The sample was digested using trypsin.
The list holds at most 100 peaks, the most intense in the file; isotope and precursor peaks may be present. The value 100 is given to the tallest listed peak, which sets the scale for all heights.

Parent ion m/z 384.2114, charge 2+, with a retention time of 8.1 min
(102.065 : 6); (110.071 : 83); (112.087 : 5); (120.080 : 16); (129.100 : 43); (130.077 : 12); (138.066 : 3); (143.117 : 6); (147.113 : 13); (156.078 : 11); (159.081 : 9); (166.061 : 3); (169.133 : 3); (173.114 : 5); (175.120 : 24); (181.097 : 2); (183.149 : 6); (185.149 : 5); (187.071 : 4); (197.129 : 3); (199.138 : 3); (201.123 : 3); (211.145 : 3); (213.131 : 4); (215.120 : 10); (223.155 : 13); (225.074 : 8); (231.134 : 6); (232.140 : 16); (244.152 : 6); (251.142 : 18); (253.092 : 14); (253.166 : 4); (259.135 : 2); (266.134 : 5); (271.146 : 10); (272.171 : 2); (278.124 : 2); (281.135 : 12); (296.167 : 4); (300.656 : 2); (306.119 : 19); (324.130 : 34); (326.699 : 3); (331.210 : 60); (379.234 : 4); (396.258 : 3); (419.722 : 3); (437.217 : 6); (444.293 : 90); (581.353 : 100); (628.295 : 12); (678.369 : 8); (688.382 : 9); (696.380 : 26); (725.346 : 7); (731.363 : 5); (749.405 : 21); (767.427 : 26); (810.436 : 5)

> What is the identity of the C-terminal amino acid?
R = arginine.

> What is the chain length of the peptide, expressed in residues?
The peptide has 7 residues.

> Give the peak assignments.
581.353 = y(5), 444.293 = y(4), 110.071 = H immonium, 331.210 = y(3), 324.130 = b(3), 696.380 = y(6), 175.120 = y(1), 306.119 = b(3)-H2O, 232.140 = y(2), 253.092 = internal-DH, 678.369 = y(6)-H2O, 437.217 = b(4), 112.087 = R-NH3 immonium, 187.071 = b(2)

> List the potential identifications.
ADHLVGR 0.99

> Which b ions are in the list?
b2, b3 and b4.

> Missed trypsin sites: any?
No site was missed.

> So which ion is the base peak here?
The peak at m/z 581.353 belongs to y(5), i.e. the last 5 residues (HLVGR), charge 1+.

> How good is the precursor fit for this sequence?
-0.4 ppm, based on a calculated m/z of 384.2116.